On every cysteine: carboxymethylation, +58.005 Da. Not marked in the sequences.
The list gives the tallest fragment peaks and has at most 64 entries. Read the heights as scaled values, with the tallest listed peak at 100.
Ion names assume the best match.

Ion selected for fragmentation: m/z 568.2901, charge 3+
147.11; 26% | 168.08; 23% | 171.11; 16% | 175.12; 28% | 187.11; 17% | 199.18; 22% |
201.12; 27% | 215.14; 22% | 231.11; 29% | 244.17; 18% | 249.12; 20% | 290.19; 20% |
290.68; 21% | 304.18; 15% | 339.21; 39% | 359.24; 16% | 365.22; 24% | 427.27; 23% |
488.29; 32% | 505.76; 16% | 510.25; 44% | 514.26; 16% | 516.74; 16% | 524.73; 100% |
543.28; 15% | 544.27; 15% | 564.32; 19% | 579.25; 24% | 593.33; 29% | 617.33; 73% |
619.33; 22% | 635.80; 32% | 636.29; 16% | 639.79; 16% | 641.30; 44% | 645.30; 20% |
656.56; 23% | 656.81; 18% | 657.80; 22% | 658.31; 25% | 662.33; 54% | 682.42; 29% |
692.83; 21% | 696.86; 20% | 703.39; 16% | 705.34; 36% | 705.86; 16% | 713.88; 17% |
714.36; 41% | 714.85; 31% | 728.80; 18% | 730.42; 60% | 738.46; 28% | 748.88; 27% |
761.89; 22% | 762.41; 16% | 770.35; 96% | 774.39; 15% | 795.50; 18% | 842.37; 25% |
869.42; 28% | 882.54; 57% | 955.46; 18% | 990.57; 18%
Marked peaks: {"175.12": "y1", "249.12": "a2", "359.24": "y3", "488.29": "y4", "564.32": "y9++", "617.33": "y5", "619.33": "y10-H2O++", "713.88": "y12++", "730.42": "y6", "842.37": "b7-H2O", "955.46": "b8-H2O", "990.57": "y8"}
Putative IDs:
1. EFNGQHFILEEAIR	99%
Calculated mass: 1701.8475 Da
Precursor neutral mass: 1701.848 Da

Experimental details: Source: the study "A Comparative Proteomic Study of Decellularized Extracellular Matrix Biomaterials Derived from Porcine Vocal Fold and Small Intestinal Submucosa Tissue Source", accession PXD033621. Species of origin: Sus scrofa. Recorded for this sample: material: vocal fold; treatment: native (not decellularized). The proteins had been digested by trypsin. Which instrument? Orbitrap Fusion.